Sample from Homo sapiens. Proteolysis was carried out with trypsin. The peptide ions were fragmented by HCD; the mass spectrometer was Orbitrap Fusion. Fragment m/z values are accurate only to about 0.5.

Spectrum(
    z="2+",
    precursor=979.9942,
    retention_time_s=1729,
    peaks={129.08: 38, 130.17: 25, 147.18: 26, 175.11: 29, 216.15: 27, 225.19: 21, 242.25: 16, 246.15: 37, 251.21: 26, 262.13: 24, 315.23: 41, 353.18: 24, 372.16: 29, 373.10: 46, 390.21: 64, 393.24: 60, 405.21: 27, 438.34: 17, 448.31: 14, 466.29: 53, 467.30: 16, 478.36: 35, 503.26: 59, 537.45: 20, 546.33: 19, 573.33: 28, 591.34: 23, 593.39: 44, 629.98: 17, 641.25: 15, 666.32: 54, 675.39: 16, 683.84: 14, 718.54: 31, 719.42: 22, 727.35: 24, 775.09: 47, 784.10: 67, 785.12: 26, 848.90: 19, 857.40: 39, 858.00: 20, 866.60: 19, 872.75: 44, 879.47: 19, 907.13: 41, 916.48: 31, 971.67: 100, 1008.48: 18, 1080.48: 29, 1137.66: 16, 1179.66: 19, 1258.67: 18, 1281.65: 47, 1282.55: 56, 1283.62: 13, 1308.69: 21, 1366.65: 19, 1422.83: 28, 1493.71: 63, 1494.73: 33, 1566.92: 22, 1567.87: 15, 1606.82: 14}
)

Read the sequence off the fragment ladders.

At charge 2+, a precursor m/z of 979.9942 gives a neutral mass of 1957.974 Da.

y ladder (C-terminus first), start = water + proton (19.018):
y1 147.18: +128.16 = K/Q
y2 246.15: +98.97 = V
y3 393.24: +147.09 = F
y5 593.39: +200.15 = a gap consistent with A + E, or C + P, or L/I + S, or T + V
y(n) 1080.48: +487.09 = a stretch of undetermined residues
y(n) 1179.66: +99.18 = V
y(n) 1308.69: +129.03 = E
y(n) 1422.83: +114.14 = N
y(n) 1493.71: +70.88 = A
y(n) 1606.82: +113.11 = L/I
Going from the last y ion to the whole peptide (MH+): 352.16 = a stretch of undetermined residues

b-ion ladder, read starting at the N-terminus, from a single proton (1.007):
b2 216.15: +215.14 = a gap consistent with K/Q + S, or N + T
b3 353.18: +137.03 = H
b4 466.29: +113.11 = L/I
b5 537.45: +71.16 = A
b(n) 879.47: +342.02 = a gap consistent with R + W
b(n) 1008.48: +129.01 = E
b(n) 1137.66: +129.18 = E
b(n) 1366.65: +228.99 = a gap consistent with D + N, or K/Q + T

Reading, N- to C-terminus: <215.14>HLANEVEE<228.99><200.15>FV(K/Q) (unresolved stretches are given as masses). Mass does not tell L from I, so L stands for either.

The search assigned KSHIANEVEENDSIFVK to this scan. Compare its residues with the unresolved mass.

215.14 = KS (calculated 215.127)
228.99 = ND (calculated 229.070)
200.15 = SI (calculated 200.116)
The whole peptide comes to 1957.975 Da, against 1957.974 measured.

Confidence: 99%
Peak annotations:
  129.08 y1-18
  147.18 y1
  216.15 b2
  246.15 y2
  353.18 b3
  393.24 y3
  438.34 a4
  448.31 b4-18
  466.29 b4
  467.30 b4 isotope
  537.45 b5
  593.39 y5
  683.84 b12^2+
  727.35 b13^2+
  784.10 b14^2+
  857.40 b15^2+
  872.75 y15^2+
  879.47 b8
  907.13 b16^2+ or y16-18^2+
  1008.48 b9
  1080.48 y9
  1137.66 b10
  1179.66 y10
  1308.69 y11
  1366.65 b12
  1422.83 y12
  1493.71 y13
  1494.73 y13 isotope
  1606.82 y14